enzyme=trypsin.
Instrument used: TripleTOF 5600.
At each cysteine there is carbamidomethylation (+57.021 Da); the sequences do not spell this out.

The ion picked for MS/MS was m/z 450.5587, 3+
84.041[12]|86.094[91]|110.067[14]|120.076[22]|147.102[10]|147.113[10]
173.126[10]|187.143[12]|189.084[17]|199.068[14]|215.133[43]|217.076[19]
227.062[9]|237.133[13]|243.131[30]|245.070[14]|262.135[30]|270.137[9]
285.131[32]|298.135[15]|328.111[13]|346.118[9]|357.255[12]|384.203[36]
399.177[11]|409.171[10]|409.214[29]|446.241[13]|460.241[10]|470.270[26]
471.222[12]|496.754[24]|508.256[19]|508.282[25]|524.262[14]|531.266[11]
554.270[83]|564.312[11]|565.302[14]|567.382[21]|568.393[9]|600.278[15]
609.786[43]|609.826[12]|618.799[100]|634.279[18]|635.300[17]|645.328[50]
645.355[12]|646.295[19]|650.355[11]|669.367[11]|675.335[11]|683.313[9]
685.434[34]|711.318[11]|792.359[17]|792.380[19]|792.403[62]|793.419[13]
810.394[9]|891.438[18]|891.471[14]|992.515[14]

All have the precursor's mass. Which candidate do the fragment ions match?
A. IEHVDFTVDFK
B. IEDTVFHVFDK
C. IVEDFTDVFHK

B
The b and y ions that match come to 6 for A, 12 for B and 3 for C.

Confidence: confident, 99%
Annotated peaks:
m/z 86.094: Imm-L/I
m/z 147.113: y_1
m/z 237.133: int. HV
m/z 243.131: b_2
m/z 262.135: y_2
m/z 384.203: int. VFH
m/z 409.214: y_3
m/z 446.241: y_7²⁺
m/z 508.282: y_4
m/z 554.270: y_9²⁺
m/z 609.786: y_10-H2O²⁺
m/z 618.799: y_10²⁺
m/z 645.328: y_5
m/z 675.335: precursor²⁺
m/z 792.403: y_6
m/z 891.471: y_7
m/z 992.515: y_8